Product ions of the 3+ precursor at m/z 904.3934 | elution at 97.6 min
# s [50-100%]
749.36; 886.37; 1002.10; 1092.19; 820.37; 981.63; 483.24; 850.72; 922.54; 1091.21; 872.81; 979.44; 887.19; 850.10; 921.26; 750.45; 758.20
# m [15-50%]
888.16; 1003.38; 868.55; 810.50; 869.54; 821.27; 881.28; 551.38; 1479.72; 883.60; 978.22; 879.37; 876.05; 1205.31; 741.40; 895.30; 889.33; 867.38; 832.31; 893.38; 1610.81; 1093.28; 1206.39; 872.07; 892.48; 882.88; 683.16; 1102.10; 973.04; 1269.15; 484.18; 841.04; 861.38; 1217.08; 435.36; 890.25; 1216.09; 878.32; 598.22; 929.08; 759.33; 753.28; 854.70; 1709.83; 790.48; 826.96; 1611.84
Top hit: (+229.16)-GFSLDATGLNC(+57.02)EDVDEC(+57.02)DGNHR as its M+1 isotope (moderate); (+229.16)-GFSLDATGLN(+0.98)C(+57.02)EDVDEC(+57.02)DGNHR (very low)
Deamidation and a 13C precursor both add about 1 Da.
Peak annotations under the best match: 483.24 = y(4); 484.18 = y(4) M+1; 598.22 = y(5); 683.16 = b(11)++; 749.36 = b(5); 750.45 = b(5) M+1; 753.28 = y(12)++; 758.20 = y(6); 759.33 = y(6) M+1; 810.50 = y(13)++; 820.37 = b(6); 821.27 = b(6) M+1; 854.70 = b(14)++; 895.30 = y(15)++; 921.26 = b(7); 978.22 = b(8); 981.63 = y(17)++; 1002.10 = y(8); 1216.09 = y(10)

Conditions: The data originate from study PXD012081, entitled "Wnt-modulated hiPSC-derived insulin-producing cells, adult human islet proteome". Species: Homo sapiens. Experimental condition: run type: fraction series; material: hiPSC-derived pancreatic endocrine cells and adult pancreatic islets (mixed in TMT pool); extract: basic pH reversed-phase peptide fraction. The protease here was trypsin. Acquisition details: instrument Orbitrap Fusion, fragmentation CID. Fragment masses are of low resolution, good to about 0.5 m/z.